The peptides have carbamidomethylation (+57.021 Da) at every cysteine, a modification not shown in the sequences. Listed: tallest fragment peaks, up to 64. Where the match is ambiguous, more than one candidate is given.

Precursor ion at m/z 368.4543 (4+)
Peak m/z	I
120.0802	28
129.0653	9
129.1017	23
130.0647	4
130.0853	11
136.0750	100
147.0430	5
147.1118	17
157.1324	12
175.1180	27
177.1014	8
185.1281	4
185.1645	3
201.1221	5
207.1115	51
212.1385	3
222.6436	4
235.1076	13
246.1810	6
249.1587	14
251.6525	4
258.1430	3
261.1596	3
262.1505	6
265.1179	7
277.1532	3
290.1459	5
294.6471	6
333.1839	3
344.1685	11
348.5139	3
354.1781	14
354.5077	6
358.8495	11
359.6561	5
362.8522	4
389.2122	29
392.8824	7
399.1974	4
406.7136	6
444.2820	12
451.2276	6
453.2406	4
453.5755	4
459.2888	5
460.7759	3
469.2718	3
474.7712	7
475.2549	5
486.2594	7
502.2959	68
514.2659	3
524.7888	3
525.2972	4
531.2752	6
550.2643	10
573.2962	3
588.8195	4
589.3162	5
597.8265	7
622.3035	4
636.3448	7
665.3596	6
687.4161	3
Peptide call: LYEQHIKDPTVK - 99%
Mods: none | Elemental formula: C67H107N17O20 | Theoretical neutral mass: 1469.7878 Da | Intensity explained: 33% | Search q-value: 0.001 | Protein: Endocytosis protein RME-8 (rme-8, G5ED36) | Protein positions: 1984-1995 | Protein's organism: Caenorhabditis elegans | Neutral mass: 1469.788 Da | Order not fixed by the main ion series: E3-Q4, H5-D8, P9-T10
Matched peaks: 147.11 is y1 | 246.18 is y2 | 444.28 is y4 | 222.64 is y4²⁺ | 469.27 is y8²⁺ | 597.83 is y10²⁺ | 453.24 is y11³⁺ | 277.15 is b2 | 514.27 is b8²⁺ | 129.10 is y1-H2O | 130.09 is y1-NH3 | 524.79 is y9-NH3²⁺ | 588.82 is y10-H2O²⁺ | 589.32 is y10-NH3²⁺ | 249.16 is a2 | 136.08 is immonium Y | 453.58 is y11³⁺+i

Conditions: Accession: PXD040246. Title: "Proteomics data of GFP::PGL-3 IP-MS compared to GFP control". Species sampled: Caenorhabditis elegans. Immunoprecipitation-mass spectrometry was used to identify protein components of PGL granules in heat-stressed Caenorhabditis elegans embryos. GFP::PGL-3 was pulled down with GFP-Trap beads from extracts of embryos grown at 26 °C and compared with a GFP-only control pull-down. Experimental condition: material: embryos; treatment: heat stress (26 °C); extract: GFP-Trap immunoprecipitation. Enzyme used for proteolysis: trypsin. Instrument: Orbitrap Exploris 480 (fragmentation by HCD).